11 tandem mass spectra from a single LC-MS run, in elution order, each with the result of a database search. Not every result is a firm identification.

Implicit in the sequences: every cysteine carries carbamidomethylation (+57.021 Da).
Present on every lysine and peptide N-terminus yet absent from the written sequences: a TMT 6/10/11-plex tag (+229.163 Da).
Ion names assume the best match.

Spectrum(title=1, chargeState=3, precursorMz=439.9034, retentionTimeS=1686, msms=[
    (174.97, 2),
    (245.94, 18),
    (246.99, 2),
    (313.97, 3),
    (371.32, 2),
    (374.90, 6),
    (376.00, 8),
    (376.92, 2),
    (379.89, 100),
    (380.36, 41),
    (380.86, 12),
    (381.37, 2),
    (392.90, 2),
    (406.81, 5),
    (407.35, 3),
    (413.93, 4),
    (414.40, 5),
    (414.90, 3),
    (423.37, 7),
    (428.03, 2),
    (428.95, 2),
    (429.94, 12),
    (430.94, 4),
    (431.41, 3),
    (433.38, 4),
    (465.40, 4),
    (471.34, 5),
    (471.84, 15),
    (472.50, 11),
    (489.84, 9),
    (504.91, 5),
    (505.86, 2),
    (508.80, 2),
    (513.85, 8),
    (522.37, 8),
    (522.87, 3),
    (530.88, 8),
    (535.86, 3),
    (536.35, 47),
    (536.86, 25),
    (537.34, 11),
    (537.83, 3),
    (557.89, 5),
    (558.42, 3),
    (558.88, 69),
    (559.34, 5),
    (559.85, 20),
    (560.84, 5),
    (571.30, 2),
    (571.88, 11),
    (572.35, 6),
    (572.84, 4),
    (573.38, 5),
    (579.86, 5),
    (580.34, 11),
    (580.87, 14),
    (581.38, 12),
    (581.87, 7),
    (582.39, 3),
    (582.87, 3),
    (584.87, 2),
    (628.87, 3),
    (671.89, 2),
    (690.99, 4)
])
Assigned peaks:
- y1 +R, 174.97
- y2 +A, 245.94
- y3 +E, 374.90
- y4 +D, 489.84
- y6²⁺ +LR, 379.89
- b2 +AE, 429.94
- b3 +Q[+0.9840], 558.88
- b6²⁺ +LRD, 472.50
- b7²⁺ +E, 536.35
- b8²⁺ +A, 571.88
- b2+i, 430.94
Suggested sequence: AEQ[+0.9840]LRDEAR
Est. probability: 90%

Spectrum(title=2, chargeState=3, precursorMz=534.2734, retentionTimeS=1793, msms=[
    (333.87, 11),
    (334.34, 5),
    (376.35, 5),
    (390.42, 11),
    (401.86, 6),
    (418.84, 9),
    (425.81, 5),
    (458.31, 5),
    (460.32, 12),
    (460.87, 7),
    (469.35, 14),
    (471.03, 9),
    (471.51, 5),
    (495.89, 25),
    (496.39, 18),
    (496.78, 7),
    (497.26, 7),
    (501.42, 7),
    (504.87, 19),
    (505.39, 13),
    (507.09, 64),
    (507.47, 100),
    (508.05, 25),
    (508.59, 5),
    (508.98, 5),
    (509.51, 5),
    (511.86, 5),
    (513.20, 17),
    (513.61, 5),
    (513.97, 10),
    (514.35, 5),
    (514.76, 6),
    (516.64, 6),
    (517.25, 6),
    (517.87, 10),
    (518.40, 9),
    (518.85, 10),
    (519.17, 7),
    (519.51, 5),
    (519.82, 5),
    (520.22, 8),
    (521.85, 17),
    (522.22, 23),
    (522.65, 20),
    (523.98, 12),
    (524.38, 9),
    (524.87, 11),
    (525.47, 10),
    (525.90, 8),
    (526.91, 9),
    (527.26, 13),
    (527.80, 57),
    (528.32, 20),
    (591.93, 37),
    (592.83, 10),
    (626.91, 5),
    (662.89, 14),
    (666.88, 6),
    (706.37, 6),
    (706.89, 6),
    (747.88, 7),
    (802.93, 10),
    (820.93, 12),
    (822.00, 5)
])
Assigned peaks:
- y5, 591.93
- y6 +A, 662.89
- y8 +GT, 820.93
- b4, 666.88
- b4²⁺, 333.87
- b5²⁺ +L, 390.42
- b6²⁺ +G, 418.84
- b7²⁺ +T, 469.35
- b8²⁺ +A, 504.87
- y4-NH3, 517.87
- a3, 523.98
- parent-H2O³⁺, 527.80
- y5+i, 592.83
- y8+i, 822.00
Suggested sequence: HGQDLGTAGSCLR
Est. probability: 90%

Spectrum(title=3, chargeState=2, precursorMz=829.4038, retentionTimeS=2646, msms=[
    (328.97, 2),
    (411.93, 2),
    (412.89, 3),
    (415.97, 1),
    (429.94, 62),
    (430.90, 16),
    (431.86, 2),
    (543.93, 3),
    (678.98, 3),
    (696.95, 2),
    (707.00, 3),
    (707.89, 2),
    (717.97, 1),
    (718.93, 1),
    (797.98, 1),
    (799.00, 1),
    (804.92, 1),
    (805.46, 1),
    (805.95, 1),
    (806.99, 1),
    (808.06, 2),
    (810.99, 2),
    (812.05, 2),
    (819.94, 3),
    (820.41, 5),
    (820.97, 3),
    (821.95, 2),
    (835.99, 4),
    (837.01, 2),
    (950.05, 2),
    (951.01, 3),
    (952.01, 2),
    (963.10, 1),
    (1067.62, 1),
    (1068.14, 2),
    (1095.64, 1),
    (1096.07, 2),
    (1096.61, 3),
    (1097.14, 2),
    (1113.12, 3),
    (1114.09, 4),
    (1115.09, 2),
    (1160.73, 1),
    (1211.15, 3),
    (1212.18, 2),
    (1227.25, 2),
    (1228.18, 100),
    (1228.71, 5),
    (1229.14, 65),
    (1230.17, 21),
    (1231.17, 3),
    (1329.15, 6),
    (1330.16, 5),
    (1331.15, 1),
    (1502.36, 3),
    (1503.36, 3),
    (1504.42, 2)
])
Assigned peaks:
- y4, 429.94
- y8, 951.01
- y9 +Y, 1114.09
- y11 +SQ, 1329.15
- b3 +VSQ, 543.93
- b4 +Y, 707.00
- b5 +E, 835.99
- b6 +N, 950.05
- b7 +Y, 1113.12
- b8 +D, 1228.18
- y4-H2O, 411.93
- y4-NH3, 412.89
- b8-NH3, 1211.15
- a4, 678.98
- parent-H2O²⁺, 819.94
- y4+i, 430.90
- b5+i, 837.01
- y8+i, 952.01
- y9+i, 1115.09
- b8-NH3+i, 1212.18
- y11+i, 1330.16
Suggested sequence: VSQYENYDPASR
Est. probability: 99%

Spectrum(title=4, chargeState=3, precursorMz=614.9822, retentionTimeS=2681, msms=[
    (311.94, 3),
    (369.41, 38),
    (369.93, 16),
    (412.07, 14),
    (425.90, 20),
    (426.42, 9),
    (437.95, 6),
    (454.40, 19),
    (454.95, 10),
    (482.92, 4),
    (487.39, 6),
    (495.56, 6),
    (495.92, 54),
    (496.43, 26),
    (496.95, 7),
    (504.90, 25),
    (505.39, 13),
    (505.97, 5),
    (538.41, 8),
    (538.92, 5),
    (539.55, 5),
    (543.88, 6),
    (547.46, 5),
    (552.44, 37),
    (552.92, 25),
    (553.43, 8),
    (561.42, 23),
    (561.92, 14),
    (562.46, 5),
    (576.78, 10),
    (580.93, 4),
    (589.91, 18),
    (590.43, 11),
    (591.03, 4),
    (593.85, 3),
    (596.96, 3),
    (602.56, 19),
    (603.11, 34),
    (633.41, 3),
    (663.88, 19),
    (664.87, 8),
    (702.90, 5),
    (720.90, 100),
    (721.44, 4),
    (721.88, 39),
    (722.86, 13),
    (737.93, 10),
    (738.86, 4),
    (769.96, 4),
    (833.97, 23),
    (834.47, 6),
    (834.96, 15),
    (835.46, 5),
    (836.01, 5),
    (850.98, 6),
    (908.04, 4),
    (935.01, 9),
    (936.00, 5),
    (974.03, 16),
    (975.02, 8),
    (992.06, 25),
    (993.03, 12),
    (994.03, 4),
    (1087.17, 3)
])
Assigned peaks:
- y4, 576.78
- y5 +S, 663.88
- y6 +G, 720.90
- y7 +L, 833.97
- y8 +T, 935.01
- y9 +G, 992.06
- b2 +AH, 437.95
- b4²⁺ +GQ, 311.94
- b5 +D, 737.93
- b5²⁺, 369.41
- b6 +L, 850.98
- b6²⁺, 425.90
- b7 +G, 908.04
- b7²⁺, 454.40
- b8²⁺ +T, 504.90
- b9²⁺ +L, 561.42
- b10²⁺ +G, 589.91
- b11²⁺ +S, 633.41
- b13²⁺ +CL, 769.96
- y5+i, 664.87
- b5+i, 738.86
- y8+i, 936.00
- y9+i, 993.03
Suggested sequence: AHGQDLGTLGSCLQ[+0.9840]R
Est. probability: 95%

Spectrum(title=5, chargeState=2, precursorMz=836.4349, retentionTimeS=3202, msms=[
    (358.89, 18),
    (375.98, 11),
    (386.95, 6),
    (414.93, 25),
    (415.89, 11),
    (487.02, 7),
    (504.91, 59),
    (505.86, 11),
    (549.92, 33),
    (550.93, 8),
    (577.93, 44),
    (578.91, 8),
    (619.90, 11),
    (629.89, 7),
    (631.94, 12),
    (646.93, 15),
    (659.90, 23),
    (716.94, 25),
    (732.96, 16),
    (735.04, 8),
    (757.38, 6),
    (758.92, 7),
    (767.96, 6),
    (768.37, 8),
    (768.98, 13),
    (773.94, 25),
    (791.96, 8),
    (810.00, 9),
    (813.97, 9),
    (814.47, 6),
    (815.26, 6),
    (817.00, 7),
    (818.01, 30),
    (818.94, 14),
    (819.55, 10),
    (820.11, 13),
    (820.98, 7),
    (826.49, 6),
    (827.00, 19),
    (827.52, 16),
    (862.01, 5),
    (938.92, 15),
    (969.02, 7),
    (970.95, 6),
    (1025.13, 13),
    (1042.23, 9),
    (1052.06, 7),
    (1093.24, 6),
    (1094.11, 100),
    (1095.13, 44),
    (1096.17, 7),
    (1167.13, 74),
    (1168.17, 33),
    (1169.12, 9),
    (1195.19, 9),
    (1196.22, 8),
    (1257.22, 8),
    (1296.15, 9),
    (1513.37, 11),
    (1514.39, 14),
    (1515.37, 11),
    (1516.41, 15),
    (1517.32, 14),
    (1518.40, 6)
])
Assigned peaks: nothing assigned
Suggested sequence: none found

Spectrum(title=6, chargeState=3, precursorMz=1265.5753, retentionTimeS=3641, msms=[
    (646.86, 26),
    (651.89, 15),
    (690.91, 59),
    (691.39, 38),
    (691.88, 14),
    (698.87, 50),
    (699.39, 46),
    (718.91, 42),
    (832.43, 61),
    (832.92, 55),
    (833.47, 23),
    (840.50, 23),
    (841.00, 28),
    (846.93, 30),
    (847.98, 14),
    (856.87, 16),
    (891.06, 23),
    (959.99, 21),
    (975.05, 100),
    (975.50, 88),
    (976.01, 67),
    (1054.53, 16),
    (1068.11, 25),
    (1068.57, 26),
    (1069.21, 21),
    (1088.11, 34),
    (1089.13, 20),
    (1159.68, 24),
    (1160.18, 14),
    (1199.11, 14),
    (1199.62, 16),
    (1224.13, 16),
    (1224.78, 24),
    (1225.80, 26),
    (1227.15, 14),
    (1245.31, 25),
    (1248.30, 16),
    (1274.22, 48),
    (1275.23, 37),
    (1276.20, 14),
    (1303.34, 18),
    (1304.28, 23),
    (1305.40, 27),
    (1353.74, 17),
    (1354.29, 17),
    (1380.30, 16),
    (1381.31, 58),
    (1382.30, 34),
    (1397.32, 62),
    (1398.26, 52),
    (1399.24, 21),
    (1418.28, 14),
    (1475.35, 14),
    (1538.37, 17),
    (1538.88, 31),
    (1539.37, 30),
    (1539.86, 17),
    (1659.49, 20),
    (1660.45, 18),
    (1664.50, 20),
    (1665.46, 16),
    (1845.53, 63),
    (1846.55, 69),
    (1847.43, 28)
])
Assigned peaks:
- y6, 646.86
- y8 +SI, 846.93
- y12, 1227.15
- y14 +P[+15.9949]G, 1397.32
- y17 +PGL, 1664.50
- y17²⁺, 832.92
- y20²⁺ +P[+15.9949]GD, 975.05
- y22²⁺ +GE, 1068.57
- y28²⁺, 1354.29
- y32²⁺, 1538.88
- b5, 718.91
- b9, 1088.11
- b11 +GE, 1274.22
- b15, 1659.49
- b17 +GE, 1845.53
- b23²⁺, 1199.62
- y9 or b8, 959.99
- y14-NH3 or b27-H2O²⁺, 1380.30
- y29²⁺ or b28²⁺, 1418.28
- y8+i, 847.98
- b9+i, 1089.13
- b11+i, 1275.23
- y14+i, 1398.26
- y17+i, 1665.46
- b17+i, 1846.55
Suggested sequence: GDP[+15.9949]GFP[+15.9949]GAQGEP[+15.9949]GSQGEP[+15.9949]GDPGLP[+15.9949]GPP[+15.9949]GLSIGDGDQR
Est. probability: 20%
Other contenders: GDP[+15.9949]GFP[+15.9949]GAQGEP[+15.9949]GSQGEP[+15.9949]GDP[+15.9949]GLPGPP[+15.9949]GLSIGDGDQR 5%
Positional isomers that this scan does not fully resolve.

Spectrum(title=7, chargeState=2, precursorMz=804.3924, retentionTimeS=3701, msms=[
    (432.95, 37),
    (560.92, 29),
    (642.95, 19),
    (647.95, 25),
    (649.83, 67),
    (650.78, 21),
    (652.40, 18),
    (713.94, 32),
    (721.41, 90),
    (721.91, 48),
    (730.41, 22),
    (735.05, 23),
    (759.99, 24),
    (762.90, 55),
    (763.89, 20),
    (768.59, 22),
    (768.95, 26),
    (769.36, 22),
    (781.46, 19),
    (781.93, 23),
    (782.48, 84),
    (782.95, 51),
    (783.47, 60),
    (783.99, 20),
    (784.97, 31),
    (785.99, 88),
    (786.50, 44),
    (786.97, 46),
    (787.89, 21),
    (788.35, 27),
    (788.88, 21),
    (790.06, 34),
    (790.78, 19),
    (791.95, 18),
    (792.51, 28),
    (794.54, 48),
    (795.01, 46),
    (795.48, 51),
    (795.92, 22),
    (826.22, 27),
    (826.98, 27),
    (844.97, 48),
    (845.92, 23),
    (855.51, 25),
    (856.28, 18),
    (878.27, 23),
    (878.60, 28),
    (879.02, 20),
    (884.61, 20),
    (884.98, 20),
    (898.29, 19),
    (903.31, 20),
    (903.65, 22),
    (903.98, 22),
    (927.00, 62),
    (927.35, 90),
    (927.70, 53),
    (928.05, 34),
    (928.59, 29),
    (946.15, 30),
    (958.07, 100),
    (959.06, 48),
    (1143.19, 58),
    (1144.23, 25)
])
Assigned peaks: nothing assigned
Suggested sequence: unknown

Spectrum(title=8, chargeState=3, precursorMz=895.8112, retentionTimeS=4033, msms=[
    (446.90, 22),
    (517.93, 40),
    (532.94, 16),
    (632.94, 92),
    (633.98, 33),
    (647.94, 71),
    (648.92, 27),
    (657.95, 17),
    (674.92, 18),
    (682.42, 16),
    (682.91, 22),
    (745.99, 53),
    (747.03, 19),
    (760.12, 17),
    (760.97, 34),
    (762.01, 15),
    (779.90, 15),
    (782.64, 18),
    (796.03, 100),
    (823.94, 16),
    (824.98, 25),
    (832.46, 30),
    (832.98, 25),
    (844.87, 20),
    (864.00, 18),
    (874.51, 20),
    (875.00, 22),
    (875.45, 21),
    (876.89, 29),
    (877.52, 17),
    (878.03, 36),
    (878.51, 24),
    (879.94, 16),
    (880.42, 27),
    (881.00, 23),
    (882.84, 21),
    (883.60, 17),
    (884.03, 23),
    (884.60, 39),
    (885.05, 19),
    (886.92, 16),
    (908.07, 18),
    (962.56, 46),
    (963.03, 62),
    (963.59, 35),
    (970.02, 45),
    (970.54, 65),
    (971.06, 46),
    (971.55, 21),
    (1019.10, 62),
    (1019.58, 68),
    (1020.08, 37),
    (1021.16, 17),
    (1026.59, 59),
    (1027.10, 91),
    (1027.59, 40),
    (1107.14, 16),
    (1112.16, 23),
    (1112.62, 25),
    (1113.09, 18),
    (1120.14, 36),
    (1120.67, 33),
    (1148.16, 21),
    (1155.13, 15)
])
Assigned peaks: nothing assigned
Suggested sequence: unidentified

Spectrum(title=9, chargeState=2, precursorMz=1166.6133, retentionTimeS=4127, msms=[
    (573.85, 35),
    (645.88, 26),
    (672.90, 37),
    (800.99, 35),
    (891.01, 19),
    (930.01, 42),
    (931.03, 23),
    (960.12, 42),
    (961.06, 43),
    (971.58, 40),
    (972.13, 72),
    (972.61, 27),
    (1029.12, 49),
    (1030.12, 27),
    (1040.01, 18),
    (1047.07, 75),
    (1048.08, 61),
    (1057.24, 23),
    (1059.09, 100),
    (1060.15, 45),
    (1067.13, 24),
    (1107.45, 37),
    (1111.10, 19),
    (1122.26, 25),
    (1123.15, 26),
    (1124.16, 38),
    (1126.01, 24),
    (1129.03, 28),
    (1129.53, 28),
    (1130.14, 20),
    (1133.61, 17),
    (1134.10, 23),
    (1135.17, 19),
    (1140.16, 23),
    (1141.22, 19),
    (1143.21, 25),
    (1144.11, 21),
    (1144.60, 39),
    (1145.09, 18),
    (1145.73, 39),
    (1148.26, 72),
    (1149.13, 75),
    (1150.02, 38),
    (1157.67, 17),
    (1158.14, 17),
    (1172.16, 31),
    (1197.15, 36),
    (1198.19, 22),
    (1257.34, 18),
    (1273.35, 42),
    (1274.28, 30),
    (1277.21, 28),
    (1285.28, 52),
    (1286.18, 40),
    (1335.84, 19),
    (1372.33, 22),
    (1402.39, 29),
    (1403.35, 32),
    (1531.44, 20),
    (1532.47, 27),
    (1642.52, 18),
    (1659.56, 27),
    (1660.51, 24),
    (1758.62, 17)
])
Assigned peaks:
- y5, 645.88
- y8 +SQV, 960.12
- y9 +S, 1047.07
- y11 +LL, 1273.35
- y12 +E, 1402.39
- y13 +E, 1531.44
- y14 +Q, 1659.56
- y15 +V, 1758.62
- b3 +SEQ, 573.85
- b4 +V, 672.90
- b5 +Q, 800.99
- b6 +E, 930.01
- b7 +E, 1059.09
- b8 +L, 1172.16
- b9 +L, 1285.28
- b10 +S, 1372.33
- y10-NH3, 1143.21
- y14-NH3, 1642.52
- a9, 1257.34
- b6+i, 931.03
- y9+i, 1048.08
- b7+i, 1060.15
- y11+i, 1274.28
- b9+i, 1286.18
- y12+i, 1403.35
- y14+i, 1660.51
Suggested sequence: SEQVQEELLSSQVTQELR
Est. probability: 99%

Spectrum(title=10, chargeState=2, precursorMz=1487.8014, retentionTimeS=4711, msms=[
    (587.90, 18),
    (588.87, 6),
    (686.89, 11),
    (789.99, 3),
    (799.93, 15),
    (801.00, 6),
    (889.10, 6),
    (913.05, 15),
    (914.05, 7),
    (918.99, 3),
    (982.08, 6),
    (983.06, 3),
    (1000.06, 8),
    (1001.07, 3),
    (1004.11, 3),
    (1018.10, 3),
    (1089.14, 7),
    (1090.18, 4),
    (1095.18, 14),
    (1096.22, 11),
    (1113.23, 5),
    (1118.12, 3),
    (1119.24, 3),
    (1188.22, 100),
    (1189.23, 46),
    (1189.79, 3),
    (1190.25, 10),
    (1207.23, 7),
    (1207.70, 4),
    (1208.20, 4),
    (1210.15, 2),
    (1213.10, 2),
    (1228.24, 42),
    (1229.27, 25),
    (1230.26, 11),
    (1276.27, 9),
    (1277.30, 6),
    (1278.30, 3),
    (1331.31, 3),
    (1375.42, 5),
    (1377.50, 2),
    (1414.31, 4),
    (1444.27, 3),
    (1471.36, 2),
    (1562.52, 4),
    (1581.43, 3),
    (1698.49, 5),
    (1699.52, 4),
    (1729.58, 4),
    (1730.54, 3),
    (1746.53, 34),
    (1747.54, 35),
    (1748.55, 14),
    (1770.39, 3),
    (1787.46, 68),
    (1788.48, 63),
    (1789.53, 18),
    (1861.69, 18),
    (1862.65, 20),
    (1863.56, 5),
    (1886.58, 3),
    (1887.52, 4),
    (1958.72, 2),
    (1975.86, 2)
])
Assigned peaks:
- y5, 789.99
- y6 +V, 889.10
- y7 +D, 1004.11
- y10 +SAN, 1276.27
- y11 +V, 1375.42
- y15, 1746.53
- y16 +N[+0.9840], 1861.69
- b4, 686.89
- b6 +II, 913.05
- b7 +S, 1000.06
- b8 +I, 1113.23
- b9 +N[+0.9840], 1228.24
- b14, 1698.49
- y15-NH3, 1729.58
- b7-H2O, 982.08
- b8-H2O, 1095.18
- b9-H2O, 1210.15
- b13-H2O, 1581.43
- b6+i, 914.05
- b7+i, 1001.07
- b9+i, 1229.27
- y10+i, 1277.30
- b14+i, 1699.52
- y15-NH3+i, 1730.54
- y15+i, 1747.54
- y16+i, 1862.65
Suggested sequence: ENDVIISIN[+0.9840]GQSVVSANDVSDVIK
Est. probability: 90%

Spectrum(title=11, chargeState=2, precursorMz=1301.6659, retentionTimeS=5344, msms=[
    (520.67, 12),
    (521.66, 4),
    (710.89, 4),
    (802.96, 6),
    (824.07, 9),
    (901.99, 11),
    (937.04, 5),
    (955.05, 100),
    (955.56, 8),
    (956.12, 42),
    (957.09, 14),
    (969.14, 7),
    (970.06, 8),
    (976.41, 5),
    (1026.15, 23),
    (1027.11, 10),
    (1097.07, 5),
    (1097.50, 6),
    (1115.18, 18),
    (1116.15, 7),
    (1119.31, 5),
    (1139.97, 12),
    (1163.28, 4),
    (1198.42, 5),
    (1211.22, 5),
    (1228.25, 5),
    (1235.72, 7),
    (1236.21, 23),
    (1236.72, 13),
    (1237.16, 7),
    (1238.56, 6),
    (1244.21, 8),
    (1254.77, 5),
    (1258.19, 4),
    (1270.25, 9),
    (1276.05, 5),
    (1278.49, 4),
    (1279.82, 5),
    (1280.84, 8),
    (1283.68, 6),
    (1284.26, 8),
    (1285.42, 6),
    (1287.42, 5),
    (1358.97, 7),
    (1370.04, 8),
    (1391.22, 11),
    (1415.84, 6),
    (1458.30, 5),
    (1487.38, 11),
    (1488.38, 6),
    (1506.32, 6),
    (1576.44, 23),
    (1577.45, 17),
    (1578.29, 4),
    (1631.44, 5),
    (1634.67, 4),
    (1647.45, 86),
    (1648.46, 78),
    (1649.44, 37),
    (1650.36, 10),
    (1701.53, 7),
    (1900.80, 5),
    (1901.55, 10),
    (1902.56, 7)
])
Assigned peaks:
- y9, 955.05
- y10 +A, 1026.15
- y12 +NA, 1211.22
- y14 +EM[+15.9949], 1487.38
- b6, 802.96
- b7 +V, 901.99
- b9 +NV, 1115.18
- b10 +E, 1244.21
- b11 +M[+15.9949], 1391.22
- b13 +NA, 1576.44
- b14 +A, 1647.45
- b17 +PGV, 1900.80
- y9-H2O, 937.04
- y10+i, 1027.11
- b9+i, 1116.15
- b13+i, 1577.45
- b14+i, 1648.46
Suggested sequence: NVSTGDVNVEM[+15.9949]NAAPGVDLTQLL
Est. probability: 80%

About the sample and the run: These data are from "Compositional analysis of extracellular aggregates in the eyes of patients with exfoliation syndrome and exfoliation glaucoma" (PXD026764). The sample was taken from Homo sapiens. Conditions of this sample: material: lens capsule; fraction: 17% acetonitrile elution step. The digestion used trypsin. Recorded with CID fragmentation (instrument: Orbitrap Fusion). Fragment masses are of low resolution, good to about 0.5 m/z.